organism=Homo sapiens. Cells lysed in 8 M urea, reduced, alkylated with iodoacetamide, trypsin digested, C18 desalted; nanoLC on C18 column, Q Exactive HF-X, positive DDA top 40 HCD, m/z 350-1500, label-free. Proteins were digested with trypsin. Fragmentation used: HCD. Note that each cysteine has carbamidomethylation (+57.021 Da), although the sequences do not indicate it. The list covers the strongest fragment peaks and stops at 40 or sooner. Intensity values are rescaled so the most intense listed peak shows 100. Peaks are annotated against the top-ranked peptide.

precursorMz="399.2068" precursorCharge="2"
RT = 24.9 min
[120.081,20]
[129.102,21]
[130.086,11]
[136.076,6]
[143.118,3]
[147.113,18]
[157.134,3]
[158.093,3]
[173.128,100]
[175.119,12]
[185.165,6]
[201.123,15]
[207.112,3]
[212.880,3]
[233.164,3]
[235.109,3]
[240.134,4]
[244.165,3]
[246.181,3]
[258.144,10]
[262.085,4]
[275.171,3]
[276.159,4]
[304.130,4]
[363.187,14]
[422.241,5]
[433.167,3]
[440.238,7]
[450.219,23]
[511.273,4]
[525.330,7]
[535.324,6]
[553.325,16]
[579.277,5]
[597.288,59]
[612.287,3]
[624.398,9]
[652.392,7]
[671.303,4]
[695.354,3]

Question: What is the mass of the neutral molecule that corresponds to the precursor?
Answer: The neutral mass is 796.399 Da, from (m/z − 1.00728) × 2.

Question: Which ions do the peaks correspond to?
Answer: 120.081 F immonium; 129.102 y1-H2O; 130.086 y1-NH3; 147.113 y1; 173.128 a2; 201.123 b2; 207.112 internal FS-CO; 235.109 internal FS; 258.144 y2-H2O; 276.159 y2; 363.187 y3; 450.219 y4; 579.277 y5-H2O; 597.288 y5

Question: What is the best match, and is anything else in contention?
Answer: SIFSSEK, probability 0.99

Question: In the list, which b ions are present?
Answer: b2.

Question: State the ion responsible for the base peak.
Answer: The peak at m/z 173.128 belongs to a2, i.e. the first 2 residues (SI), charge 1+, minus CO.